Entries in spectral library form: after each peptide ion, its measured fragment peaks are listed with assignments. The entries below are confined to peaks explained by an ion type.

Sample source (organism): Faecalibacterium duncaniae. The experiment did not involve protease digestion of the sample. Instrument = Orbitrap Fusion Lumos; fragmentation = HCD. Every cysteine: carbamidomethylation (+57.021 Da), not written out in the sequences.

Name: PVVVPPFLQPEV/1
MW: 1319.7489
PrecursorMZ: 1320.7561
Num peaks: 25
120.081 3 imm(F)
169.134 5 a2
197.129 12 b2
217.134 3 internal-PF-CO
245.129 4 internal-PF
294.182 4 internal-VPP
296.198 17 b3
342.182 12 internal-PPF
344.183 7 y3
358.214 3 internal-PFL
367.272 3 a4
393.251 5 internal-VVPP
395.267 5 b4
454.231 4 y4-H2O
455.267 23 internal-PPFL
464.325 3 a5
486.273 8 internal-PFLQ
492.319 5 b5
583.326 61 internal-PPFLQ
736.441 5 b7
829.447 4 y7
849.525 6 b8
909.473 6 y8-NH3
926.500 100 y8
977.584 10 b9
ID confidence: 99%

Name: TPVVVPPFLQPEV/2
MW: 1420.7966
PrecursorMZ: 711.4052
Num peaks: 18
120.081 9 imm(F)
199.108 24 b2
229.119 14 y2-H2O
247.129 8 y2
296.198 10 internal-PVV
298.177 13 b3
326.172 10 y3-H2O
342.183 8 internal-PPF
344.183 100 y3
397.246 24 b4
455.268 16 internal-PPFL
468.320 8 a5
496.316 25 b5
583.327 38 internal-PPFLQ
837.493 14 b8
926.504 13 y8
950.578 8 b9
1078.636 13 b10
ID confidence: 99%

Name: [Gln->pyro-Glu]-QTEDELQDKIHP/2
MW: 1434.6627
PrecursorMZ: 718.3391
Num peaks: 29
102.055 18 imm(E)
110.071 100 imm(H)
116.071 47 y1
213.088 10 b2
217.082 15 internal-ED-CO
235.120 25 y2-H2O
245.077 36 internal-ED
253.130 40 y2
324.120 12 b3-H2O
342.131 13 b3
372.190 12 internal-QDK
457.158 30 b4
481.260 12 y8-H2O(2+)
485.274 12 internal-LQDK
490.266 25 y8(2+)
494.273 12 internal-DKIH
494.311 10 y4
547.779 19 y9(2+)
586.201 40 b5
609.338 24 y5
660.809 36 b11(2+)
699.286 17 b6
720.371 15 y6-NH3
737.396 18 y6
850.481 28 y7
1094.549 11 y9
1165.541 15 b10-H2O
1183.550 81 b10
1320.611 16 b11
ID confidence: 99%

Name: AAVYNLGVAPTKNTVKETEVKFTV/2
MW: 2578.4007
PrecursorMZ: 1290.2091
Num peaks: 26
242.151 53 b3
278.114 25 internal-YN
405.215 16 b4
494.299 50 y4
502.232 21 b5-NH3
519.258 29 b5
615.316 19 b6-NH3
632.343 31 b6
641.364 16 internal-PTKNTV
672.338 43 b7-NH3
689.365 26 b7
771.406 24 b8-NH3
788.433 23 b8
842.443 16 b9-NH3
859.470 18 b9
1080.597 23 y9
1107.615 31 b21(2+)
1172.144 33 b22-H2O(2+)
1181.148 41 b22(2+)
1231.671 27 b23(2+)
1281.207 29 prec-H2O(2+)
1499.823 27 b15
1720.952 100 y15
1791.989 80 y16
1948.080 54 y18
1987.054 19 b19
ID confidence: 99%